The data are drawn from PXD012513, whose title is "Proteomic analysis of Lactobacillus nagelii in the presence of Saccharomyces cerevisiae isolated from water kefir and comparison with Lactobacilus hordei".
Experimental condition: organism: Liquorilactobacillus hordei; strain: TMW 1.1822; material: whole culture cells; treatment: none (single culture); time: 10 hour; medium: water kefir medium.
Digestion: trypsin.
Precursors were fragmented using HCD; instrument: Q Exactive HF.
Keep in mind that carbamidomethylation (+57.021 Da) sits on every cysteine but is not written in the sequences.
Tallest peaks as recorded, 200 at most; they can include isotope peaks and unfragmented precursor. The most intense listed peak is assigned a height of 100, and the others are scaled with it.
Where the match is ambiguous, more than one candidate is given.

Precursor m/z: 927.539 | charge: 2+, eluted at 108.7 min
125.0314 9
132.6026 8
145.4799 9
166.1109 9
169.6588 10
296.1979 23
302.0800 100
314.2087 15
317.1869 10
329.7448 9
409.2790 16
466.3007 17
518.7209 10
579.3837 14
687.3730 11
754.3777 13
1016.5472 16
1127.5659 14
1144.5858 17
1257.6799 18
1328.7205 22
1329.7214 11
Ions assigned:
y6	687.3730
y9	1016.5472
y10	1144.5858
y11	1257.6799
y12	1328.7205
b3	314.2087
y10-NH3	1127.5659
b3-H2O	296.1979
b4-H2O	409.2790
b6-H2O	579.3837
y12 13C	1329.7214
Peptide call: ILSIVALQDTINNAQLK
Reliability: 0.90
Molecular formula: C82H144N22O26 | Calculated mass: 1853.0622 Da | Matched intensity: 47% | Source protein: Phosphoribosylamine--glycine ligase (purD, A0A3Q8CCN7) | Residues whose order the peaks leave open: I1-S3, I4-V5, D9-I11, N12-K17